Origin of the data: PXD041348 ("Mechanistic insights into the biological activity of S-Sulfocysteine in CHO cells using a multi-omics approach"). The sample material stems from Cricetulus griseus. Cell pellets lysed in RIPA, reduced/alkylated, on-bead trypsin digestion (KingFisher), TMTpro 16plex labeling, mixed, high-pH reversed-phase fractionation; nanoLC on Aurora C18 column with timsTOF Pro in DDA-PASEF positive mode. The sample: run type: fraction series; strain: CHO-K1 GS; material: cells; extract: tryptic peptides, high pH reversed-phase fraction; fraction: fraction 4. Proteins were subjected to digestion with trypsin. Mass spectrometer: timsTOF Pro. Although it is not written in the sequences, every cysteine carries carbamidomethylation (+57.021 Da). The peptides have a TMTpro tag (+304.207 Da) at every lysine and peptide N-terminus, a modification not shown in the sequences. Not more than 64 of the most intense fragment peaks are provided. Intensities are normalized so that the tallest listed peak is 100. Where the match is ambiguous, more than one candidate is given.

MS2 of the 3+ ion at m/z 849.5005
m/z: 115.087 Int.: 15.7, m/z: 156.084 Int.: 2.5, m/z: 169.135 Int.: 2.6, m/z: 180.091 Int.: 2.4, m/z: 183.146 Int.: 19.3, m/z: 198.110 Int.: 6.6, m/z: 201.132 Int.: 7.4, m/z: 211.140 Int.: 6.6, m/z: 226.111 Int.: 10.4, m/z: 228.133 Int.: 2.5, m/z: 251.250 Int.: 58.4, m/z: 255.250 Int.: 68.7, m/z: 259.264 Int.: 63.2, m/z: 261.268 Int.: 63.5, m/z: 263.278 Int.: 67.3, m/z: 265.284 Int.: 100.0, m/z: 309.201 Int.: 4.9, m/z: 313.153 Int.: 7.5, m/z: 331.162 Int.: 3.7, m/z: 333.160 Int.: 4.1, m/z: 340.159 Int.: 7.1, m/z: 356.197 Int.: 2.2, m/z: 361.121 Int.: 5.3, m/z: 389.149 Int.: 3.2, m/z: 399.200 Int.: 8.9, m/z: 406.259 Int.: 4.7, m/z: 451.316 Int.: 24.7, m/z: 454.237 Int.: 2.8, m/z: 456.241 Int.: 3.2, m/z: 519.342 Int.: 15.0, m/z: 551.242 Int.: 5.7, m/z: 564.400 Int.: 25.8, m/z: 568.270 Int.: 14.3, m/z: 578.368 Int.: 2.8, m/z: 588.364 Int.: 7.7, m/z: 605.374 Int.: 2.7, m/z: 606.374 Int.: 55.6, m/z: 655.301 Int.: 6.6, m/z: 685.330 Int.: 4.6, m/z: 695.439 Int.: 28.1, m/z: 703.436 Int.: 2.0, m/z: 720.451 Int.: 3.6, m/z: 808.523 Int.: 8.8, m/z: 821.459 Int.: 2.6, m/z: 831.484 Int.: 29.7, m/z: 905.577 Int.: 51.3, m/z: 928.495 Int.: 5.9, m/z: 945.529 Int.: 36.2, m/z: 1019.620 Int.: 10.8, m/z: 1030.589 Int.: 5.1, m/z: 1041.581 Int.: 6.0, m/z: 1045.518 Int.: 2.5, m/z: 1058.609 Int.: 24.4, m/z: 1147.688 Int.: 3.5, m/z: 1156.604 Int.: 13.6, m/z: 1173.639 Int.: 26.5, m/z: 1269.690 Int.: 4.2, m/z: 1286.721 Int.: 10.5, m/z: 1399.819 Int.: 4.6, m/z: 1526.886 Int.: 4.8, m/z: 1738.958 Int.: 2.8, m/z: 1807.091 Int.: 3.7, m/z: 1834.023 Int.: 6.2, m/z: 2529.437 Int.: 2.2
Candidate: TISPQNIDILQNPLMIK (confident)
Monoisotopic mass: 2545.4799 Da
Precursor mass error: -0.1 ppm
Explained intensity: 43%
Bonds covered: 15 of 16
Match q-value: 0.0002
Taxon: Cricetulus griseus
Precursor neutral mass: 2545.480 Da
Order not shown by the fragments: P4-Q5
Fragment matches: 228.133: internal NI, 340.159: internal PQN, 406.259: b1, 451.316: y1, 456.241: internal NIDI, 519.342: b2, 564.400: y2, 568.270: internal PQNID, 588.364: b3-H2O, 606.374: b3, 695.439: y3, 808.523: y4, 831.484: b5, 905.577: y5, 928.495: b6-NH3, 945.529: b6, 1019.620: y6, 1041.581: b7-NH3, 1058.609: b7, 1147.688: y7, 1156.604: b8-NH3, 1173.639: b8, 1269.690: b9-NH3, 1286.721: b9, 1399.819: b10, 1738.958: b13, 1834.023: b14-H2O